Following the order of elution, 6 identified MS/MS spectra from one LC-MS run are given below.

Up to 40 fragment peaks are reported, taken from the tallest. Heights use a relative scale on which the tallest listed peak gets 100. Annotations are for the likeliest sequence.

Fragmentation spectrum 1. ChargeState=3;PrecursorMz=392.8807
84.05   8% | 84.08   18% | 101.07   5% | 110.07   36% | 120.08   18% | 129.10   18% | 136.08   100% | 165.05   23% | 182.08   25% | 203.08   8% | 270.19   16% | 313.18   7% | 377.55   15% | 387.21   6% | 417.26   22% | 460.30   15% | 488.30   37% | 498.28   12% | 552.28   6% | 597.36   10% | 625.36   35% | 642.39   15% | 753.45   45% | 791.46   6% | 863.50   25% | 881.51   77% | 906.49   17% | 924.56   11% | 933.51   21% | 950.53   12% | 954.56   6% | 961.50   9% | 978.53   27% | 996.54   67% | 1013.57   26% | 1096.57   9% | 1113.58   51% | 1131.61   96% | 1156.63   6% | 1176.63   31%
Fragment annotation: 136.08 [Imm-Y], 881.51 [b7], 753.45 [b6], 488.30 [b4], 110.07 [Imm-H], 625.36 [b5], 1176.63 [p], 978.53 [b8-NH3], 863.50 [b7-H2O], 182.08 [y1], 417.26 [b3], 84.08 [Imm-K-NH3], 120.08 [Imm-F], 270.19 [b2], 460.30 [a4], 498.28 [b8²⁺], 597.36 [a5], 84.05 [Imm-Q-NH3], 313.18 [b5²⁺], 387.21 [p-NH3³⁺], 552.28 [y4], 101.07 [Imm-Q]
Assignment: RIFAHKQNY (confidence 99%)
Mods: none
Monoisotopic mass: 1175.6200 Da
Taxon: Homo sapiens

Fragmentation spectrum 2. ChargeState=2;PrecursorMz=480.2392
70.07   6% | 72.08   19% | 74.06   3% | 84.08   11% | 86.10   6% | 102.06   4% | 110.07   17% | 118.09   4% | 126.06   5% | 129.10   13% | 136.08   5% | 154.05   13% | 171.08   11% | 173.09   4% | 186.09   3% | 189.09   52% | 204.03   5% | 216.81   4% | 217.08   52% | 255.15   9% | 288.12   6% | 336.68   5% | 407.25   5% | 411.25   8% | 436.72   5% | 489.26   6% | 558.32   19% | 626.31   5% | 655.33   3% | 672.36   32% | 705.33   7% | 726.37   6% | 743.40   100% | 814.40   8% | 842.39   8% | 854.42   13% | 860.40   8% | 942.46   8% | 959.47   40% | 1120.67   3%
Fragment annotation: 743.40 [y6], 217.08 [b2], 189.09 [a2], 959.47 [p], 672.36 [y5], 72.08 [Imm-V], 558.32 [y4], 110.07 [Imm-H], 854.42 [y7-H2O], 255.15 [y2], 814.40 [a7], 842.39 [b7], 411.25 [y3], 705.33 [b6], 288.12 [b3], 489.26 [int ANFR], 726.37 [y6-NH3], 436.72 [y7²⁺], 336.68 [y5²⁺], 102.06 [Imm-E], 118.09 [y1], 655.33 [y5-NH3], 186.09 [int AN]
Assignment: SEANFRHV (confidence 99%)
Mods: none
Monoisotopic mass: 958.4621 Da
Taxon: Homo sapiens

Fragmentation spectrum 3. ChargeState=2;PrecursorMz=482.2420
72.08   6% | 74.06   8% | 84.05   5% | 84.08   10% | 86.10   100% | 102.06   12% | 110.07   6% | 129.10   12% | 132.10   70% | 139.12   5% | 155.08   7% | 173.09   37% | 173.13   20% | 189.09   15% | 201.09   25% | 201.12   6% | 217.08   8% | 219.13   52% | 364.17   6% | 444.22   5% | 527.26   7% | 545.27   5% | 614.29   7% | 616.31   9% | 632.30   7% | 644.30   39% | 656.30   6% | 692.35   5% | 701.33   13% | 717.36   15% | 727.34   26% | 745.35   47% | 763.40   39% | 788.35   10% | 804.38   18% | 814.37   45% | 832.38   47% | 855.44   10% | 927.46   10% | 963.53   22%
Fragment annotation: 86.10 [Imm-L/I], 132.10 [y1], 219.13 [y2], 745.35 [b7], 832.38 [b8], 814.37 [b8-H2O], 644.30 [b6], 763.40 [y7], 173.09 [a2], 727.34 [b7-H2O], 201.09 [b2], 804.38 [a8], 717.36 [a7], 189.09 [int TS], 102.06 [Imm-E], 616.31 [a6], 217.08 [int SE], 74.06 [Imm-T], 201.12 [y2-H2O], 364.17 [b7-H2O²⁺], 444.22 [int EARS], 84.05 [Imm-E-H2O], 692.35 [y6]
Assignment: AEARSETSI (confidence 99%)
Mods: none
Monoisotopic mass: 962.4669 Da
Taxon: Homo sapiens

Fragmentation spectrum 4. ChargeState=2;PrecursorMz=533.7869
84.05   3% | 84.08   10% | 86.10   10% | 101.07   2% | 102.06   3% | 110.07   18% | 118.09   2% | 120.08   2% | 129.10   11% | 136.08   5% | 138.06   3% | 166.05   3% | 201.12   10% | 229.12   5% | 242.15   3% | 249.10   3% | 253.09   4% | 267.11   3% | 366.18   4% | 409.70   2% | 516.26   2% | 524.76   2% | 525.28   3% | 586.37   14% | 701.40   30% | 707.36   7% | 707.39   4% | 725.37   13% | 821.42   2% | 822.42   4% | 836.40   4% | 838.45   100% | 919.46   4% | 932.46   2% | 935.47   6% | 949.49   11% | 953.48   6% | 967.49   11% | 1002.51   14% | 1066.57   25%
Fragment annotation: 838.45 [y7], 701.40 [y6], 1066.57 [p], 110.07 [Imm-H], 586.37 [y5], 949.49 [y8-H2O], 967.49 [y8], 86.10 [Imm-L/I], 201.12 [a2], 935.47 [b8], 229.12 [b2], 253.09 [int HD], 366.18 [b3], 525.28 [p-NH3²⁺], 84.05 [Imm-E-H2O], 267.11 [int EH], 102.06 [Imm-E], 242.15 [y2-H2O], 249.10 [int EH-H2O], 101.07 [Imm-Q], 821.42 [y7-NH3]
Assignment: VEHDGRIQI (confidence 98%)
Mods: none
Monoisotopic mass: 1065.5567 Da
Taxon: Homo sapiens

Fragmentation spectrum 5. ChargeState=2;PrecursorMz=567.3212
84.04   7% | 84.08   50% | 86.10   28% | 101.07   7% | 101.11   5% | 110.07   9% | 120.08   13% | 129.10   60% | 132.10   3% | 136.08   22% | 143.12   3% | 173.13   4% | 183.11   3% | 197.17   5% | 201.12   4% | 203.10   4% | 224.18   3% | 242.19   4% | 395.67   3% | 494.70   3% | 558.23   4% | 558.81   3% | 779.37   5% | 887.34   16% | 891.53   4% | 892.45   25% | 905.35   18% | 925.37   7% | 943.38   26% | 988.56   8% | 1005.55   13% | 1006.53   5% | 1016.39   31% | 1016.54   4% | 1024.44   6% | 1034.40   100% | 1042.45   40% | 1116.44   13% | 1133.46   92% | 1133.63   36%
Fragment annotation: 84.08 [Imm-K-NH3], 1133.63 [p], 86.10 [Imm-L/I], 892.45 [y7], 120.08 [Imm-F], 1005.55 [y8], 988.56 [a8], 84.04 [Imm-E-H2O], 779.37 [y6], 101.11 [a1], 1016.54 [b8], 242.19 [b2], 558.81 [p-NH3²⁺], 224.18 [b2-H2O]
Assignment: KLIDRENFV (confidence 90%)
Mods: none
Monoisotopic mass: 1132.6241 Da
Taxon: Homo sapiens

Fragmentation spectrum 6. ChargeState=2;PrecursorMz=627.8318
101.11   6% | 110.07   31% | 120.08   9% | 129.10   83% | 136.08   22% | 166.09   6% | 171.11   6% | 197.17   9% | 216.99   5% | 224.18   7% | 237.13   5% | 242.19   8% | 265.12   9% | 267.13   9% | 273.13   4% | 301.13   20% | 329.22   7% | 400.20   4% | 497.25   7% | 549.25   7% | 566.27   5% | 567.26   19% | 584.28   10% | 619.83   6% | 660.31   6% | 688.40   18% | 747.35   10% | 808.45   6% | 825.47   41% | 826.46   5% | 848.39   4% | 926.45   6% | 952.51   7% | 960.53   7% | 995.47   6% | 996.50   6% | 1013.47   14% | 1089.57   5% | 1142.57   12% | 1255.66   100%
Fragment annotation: 825.47 [b7], 110.07 [Imm-H], 136.08 [Imm-Y], 567.26 [y4], 688.40 [b6], 1013.47 [y8], 120.08 [Imm-F], 267.13 [y2], 242.19 [b2], 549.25 [y4-H2O], 329.22 [b3], 497.25 [int PYVH], 224.18 [b2-H2O], 660.31 [int PYVHY], 926.45 [y7], 995.47 [y8-H2O], 166.09 [y1], 101.11 [a1], 1089.57 [b9], 400.20 [int YVH]
Assignment: KLSPYVHYTF (confidence 99%)
Mods: none
Monoisotopic mass: 1253.6445 Da
Taxon: Homo sapiens

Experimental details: The biological source of the sample is Homo sapiens. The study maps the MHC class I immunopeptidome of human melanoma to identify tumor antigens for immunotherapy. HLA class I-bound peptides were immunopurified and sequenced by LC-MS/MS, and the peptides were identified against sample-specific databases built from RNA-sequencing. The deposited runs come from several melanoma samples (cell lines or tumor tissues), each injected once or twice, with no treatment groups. These peptides were analyzed without prior protease digestion. Data acquired on orbitrap.